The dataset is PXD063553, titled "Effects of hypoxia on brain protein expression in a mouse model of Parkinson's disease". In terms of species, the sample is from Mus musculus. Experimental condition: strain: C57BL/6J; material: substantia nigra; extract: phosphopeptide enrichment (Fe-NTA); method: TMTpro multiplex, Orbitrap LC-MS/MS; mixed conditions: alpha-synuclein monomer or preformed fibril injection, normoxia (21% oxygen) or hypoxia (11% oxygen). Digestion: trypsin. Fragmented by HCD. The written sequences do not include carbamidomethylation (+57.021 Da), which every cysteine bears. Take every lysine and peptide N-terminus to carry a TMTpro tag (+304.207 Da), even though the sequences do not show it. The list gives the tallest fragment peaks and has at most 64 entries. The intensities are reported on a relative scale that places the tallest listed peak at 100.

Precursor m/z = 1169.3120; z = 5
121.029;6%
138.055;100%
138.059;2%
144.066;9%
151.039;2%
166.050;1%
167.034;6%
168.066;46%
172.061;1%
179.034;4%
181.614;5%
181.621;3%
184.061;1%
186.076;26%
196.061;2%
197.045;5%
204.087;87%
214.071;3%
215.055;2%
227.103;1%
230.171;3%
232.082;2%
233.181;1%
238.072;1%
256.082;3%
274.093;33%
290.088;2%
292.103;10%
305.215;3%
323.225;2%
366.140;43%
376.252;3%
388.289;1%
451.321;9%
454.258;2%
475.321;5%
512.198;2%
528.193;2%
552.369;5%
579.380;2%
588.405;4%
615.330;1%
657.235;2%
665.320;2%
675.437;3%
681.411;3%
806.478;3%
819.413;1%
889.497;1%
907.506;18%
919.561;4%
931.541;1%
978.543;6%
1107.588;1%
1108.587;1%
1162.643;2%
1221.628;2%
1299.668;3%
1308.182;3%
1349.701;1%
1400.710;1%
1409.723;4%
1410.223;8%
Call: AVISMLNETMNEAPEETK with an N-glycan of about 3227 Da, composition not settled - 0.90
Neutral mass: 5841.524 Da
Peak annotations: 451.321 -> y1 | 552.369 -> y2 | 681.411 -> y3 | 907.506 -> y5 | 454.258 -> y5^2+ | 978.543 -> y6 | 1107.588 -> y7 | 1221.628 -> y8 | 376.252 -> b1 | 475.321 -> b2 | 588.405 -> b3 | 675.437 -> b4 | 806.478 -> b5 | 919.561 -> b6 | 1162.643 -> b8 | 889.497 -> y5-18 | 138.055 -> HexNAc fragment oxonium | 144.066 -> HexNAc fragment oxonium | 168.066 -> HexNAc-2H2O oxonium | 186.076 -> HexNAc-H2O oxonium | 204.087 -> HexNAc oxonium | 274.093 -> NeuAc-H2O oxonium | 292.103 -> NeuAc oxonium | 366.140 -> HexHexNAc oxonium | 512.198 -> HexHexNAcFuc oxonium | 528.193 -> Hex2HexNAc oxonium | 657.235 -> HexHexNAcNeuAc oxonium | 1308.182 -> Y0^2+ | 1409.723 -> Y1^2+ | 227.103 -> int PE | 305.215 -> tag ion | 1108.587 -> y7 isotope | 1410.223 -> Y1^2+ isotope